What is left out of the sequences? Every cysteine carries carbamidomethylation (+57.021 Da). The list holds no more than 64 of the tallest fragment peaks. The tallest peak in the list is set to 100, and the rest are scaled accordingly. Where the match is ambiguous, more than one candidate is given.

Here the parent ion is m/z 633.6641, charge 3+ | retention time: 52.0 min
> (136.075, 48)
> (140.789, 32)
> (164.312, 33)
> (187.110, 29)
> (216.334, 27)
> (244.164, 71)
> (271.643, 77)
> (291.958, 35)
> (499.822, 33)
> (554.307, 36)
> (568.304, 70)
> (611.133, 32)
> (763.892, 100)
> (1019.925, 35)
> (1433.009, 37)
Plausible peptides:
1. RRNDYLLGFLYDEPK (probable)
Modifications: none
Elemental formula: C87H131N23O25
Calculated monoisotopic mass: 1897.9686 Da
Error: +1.0 ppm
Matched intensity: 57%
Cleavages seen: 4 of 14
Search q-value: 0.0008
Protein match: Secreted phosphoprotein 24 (Spp2, Q62740)
Neutral mass: 1897.970 Da
Assigned peaks:
  136.075 immonium Y
  187.110 y3++
  244.164 y2
  271.643 b4++
  568.304 b9++
  763.892 b12++

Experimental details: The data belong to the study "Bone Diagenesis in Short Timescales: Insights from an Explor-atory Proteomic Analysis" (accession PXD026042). The material is from Rattus rattus. Experimental condition: material: limb bone; extract: acid-insoluble guanidine hydrochloride extract. The digesting enzyme was trypsin. Instrument used: Q Exactive HF.